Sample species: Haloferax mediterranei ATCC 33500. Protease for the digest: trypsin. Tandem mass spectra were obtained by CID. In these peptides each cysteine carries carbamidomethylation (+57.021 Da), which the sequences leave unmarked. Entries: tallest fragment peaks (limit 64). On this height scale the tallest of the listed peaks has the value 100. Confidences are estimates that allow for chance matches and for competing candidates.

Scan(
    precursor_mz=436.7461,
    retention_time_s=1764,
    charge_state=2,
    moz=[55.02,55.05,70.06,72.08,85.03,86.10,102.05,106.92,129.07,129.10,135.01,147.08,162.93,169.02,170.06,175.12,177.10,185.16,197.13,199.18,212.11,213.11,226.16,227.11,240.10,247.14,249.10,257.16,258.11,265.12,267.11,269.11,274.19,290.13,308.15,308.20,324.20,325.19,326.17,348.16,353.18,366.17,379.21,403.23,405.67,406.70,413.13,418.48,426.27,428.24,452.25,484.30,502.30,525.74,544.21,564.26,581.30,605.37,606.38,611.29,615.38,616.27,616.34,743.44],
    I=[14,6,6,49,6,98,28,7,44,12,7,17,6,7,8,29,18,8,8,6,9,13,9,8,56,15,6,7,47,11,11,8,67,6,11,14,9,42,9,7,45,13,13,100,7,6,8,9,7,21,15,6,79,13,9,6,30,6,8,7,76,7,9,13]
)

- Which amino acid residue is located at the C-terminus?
  Arginine (R).

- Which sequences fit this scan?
  EQIVEVR 0.99

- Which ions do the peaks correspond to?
  immonium V at 72.08 | immonium L/I at 86.10 | a(1) at 102.05 | y(1) at 175.12 | b(2)-H2O at 240.10 | y(2)-NH3 at 257.16 | b(2) at 258.11 | y(2) at 274.19 | y(5)++ at 308.20 | b(3)-H2O at 353.18 | y(3) at 403.23 | b(4)-H2O at 452.25 | y(4)-H2O at 484.30 | y(4) at 502.30 | b(5)-H2O at 581.30 | y(5) at 615.38 | y(6) at 743.44